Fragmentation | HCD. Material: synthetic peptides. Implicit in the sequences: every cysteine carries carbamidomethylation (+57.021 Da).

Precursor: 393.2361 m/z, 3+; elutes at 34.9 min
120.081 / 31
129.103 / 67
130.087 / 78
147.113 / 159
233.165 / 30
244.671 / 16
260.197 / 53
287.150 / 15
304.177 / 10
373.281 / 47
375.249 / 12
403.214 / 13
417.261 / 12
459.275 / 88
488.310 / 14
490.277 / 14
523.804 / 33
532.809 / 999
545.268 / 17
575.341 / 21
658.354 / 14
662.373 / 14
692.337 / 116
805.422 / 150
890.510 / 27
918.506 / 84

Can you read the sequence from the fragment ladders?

Precursor neutral mass is 1176.686 Da (m/z 393.2361, charge state 3+).

y ions in order from the C-terminus, measured from water plus a proton (19.018):
y1 147.113: +128.095 = K
y2 260.197: +113.084 = L/I
y3 373.281: +113.084 = L/I
y4 488.310: +115.029 = D
y5 575.341: +87.031 = S
y6 662.373: +87.032 = S
From: last y ion; to: whole peptide (MH+); difference: 515.32 = an open gap

Starting from a proton (1.007), the b series reads from the N-terminus:
b(n) 417.261: +416.254 = an open gap
b(n) 805.422: +388.161 = an open gap
b(n) 918.506: +113.084 = L/I
From: last b ion; to: whole peptide (MH+ - H2O); difference: 241.18 = a gap (could be K + L/I, in either order)

Across the two ladders, b 417.261 to the complement of y 662.373: 99.07 = V

From these steps alone: <gap 416.254>VSSDLLK. Leu and Ile weigh the same, so both are written L.

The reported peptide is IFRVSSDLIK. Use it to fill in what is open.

The gap of 416.254 is IFR, calculated 416.254.
Total: 1176.687 Da calculated, 1176.686 Da from the precursor.

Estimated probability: 99%
Explained peaks:
  532.809 y9(2+)
  147.113 y1
  805.422 b7
  459.275 y8(2+)
  918.506 b8
  130.087 y1-NH3
  129.103 y1-H2O
  260.197 y2
  373.281 y3
  523.804 y9-H2O(2+)
  120.081 immonium F
  233.165 a2
  890.510 a8
  575.341 y5
  488.310 y4
  662.373 y6
  490.277 internal-FRVS
  403.214 b7(2+)
  417.261 b3
  304.177 internal-FR